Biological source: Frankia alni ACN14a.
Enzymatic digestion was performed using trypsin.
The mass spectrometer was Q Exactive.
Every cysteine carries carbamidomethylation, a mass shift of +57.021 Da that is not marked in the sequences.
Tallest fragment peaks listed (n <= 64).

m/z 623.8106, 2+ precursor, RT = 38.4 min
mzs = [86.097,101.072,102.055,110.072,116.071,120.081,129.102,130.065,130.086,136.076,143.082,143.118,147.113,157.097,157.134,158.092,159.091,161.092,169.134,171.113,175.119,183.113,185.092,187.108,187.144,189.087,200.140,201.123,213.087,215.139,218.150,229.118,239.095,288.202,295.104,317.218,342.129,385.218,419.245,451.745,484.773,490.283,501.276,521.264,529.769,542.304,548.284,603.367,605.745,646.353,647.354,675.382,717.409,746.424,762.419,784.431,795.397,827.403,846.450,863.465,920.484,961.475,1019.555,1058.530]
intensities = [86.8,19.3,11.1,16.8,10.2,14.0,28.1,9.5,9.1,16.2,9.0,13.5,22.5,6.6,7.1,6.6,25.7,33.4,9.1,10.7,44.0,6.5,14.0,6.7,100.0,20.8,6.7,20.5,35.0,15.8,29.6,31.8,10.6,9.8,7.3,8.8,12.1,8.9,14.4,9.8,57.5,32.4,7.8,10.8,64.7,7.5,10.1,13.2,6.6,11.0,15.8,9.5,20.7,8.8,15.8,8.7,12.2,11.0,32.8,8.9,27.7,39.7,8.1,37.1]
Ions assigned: 175.119 (y1 +R), 288.202 (y2 +I), 419.245 (y3 +M), 490.283 (y4 +A), 603.367 (y5 +L), 717.409 (y6 +N), 846.450 (y7 +E), 961.475 (y8 +D), 1058.530 (y9 +P), 529.769 (y9++), 189.087 (b2 +TS), 158.092 (y1-NH3), 161.092 (a2), 342.129 (internal PDE), 86.097 (imm. L/I), 102.055 (imm. E)
Best match: TSPDENLAMIR
Certainty: 99%
Molecular formula: C51H87N15O19S | Monoisotopic mass: 1245.6023 Da | Error: +3.5 ppm | Share of listed intensity explained: 38% | Bonds covered: 9 of 10 | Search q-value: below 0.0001 | Precursor neutral mass: 1245.607 Da | Order taken from the database: T1-S2
Probably mixed in: LDVGTSGAMVVAK [z=2] - 147.113 (y1), 218.150 (y2), 229.118 (b2), 317.218 (y3), 675.382 (y7), 762.419 (y8), 863.465 (y9), 920.484 (y10), 1019.555 (y11)